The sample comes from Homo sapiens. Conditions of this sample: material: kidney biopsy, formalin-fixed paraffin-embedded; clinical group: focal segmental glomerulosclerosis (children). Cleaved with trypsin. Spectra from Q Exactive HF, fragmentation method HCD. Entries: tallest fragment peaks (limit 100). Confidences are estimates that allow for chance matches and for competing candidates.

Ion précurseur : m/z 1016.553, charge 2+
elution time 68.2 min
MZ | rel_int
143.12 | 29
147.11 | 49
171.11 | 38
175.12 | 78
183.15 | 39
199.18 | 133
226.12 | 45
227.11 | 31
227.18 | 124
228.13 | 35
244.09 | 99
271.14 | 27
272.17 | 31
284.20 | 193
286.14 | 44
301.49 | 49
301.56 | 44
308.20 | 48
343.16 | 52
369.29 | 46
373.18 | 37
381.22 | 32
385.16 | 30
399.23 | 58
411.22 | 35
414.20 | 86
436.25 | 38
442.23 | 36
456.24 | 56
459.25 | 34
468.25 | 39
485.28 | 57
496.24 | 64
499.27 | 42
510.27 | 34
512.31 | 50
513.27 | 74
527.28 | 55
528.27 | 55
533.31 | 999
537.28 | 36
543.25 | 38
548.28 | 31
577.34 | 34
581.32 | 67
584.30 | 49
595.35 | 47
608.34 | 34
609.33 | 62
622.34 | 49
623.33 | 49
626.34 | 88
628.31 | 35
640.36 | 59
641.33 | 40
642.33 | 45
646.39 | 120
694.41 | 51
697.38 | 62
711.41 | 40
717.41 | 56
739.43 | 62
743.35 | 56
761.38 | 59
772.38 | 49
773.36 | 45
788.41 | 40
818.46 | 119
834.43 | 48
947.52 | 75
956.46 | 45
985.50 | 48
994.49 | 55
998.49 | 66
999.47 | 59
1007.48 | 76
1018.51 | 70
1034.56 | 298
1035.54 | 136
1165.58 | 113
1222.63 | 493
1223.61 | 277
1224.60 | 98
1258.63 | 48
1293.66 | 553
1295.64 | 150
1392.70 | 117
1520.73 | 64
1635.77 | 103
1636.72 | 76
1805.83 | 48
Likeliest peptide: none found
Observed mass: 2031.091 Da